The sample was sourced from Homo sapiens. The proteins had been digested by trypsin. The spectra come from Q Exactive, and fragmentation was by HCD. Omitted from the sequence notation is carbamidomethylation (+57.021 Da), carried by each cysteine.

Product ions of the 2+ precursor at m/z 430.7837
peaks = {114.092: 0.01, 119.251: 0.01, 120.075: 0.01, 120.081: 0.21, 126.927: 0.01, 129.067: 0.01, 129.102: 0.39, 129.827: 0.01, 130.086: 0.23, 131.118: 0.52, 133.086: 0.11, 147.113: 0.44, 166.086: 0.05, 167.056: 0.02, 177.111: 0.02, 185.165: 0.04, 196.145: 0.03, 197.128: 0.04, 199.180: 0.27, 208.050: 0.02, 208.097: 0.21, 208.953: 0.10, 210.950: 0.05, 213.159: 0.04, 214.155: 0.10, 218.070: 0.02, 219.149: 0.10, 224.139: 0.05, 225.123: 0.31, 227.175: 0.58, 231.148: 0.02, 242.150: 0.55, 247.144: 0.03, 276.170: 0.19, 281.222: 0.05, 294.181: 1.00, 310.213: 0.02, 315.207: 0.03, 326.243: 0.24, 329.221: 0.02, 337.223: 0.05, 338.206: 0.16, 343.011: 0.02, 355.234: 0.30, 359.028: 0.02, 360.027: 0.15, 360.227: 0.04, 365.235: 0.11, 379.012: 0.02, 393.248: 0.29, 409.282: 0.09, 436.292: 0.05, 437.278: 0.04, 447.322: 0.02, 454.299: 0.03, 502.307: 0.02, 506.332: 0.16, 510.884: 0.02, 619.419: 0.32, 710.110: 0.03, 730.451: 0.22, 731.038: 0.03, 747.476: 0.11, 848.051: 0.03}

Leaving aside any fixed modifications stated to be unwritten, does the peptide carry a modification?
No modification to report.

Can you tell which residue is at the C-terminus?
Lysine, symbol K.

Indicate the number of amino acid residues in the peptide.
Its length is 7 residues.

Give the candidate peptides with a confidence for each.
IQLLVFK (very strong)

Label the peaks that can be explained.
{"120.081": "imm. F", "129.102": "y1-H2O", "130.086": "y1-NH3", "147.113": "y1", "185.165": "int. LV-CO", "199.180": "int. LL-CO", "213.159": "int. LV", "214.155": "a2", "219.149": "int. VF-CO", "224.139": "b2-H2O", "225.123": "b2-NH3", "227.175": "int. LL", "242.150": "b2", "247.144": "int. VF", "276.170": "y2-H2O", "294.181": "y2", "310.213": "y5++", "326.243": "int. LLV", "337.223": "b3-H2O", "338.206": "b3-NH3", "355.234": "b3", "360.227": "int. LVF", "393.248": "y3", "454.299": "int. QLLV", "506.332": "y4", "619.419": "y5", "730.451": "y6-NH3", "747.476": "y6"}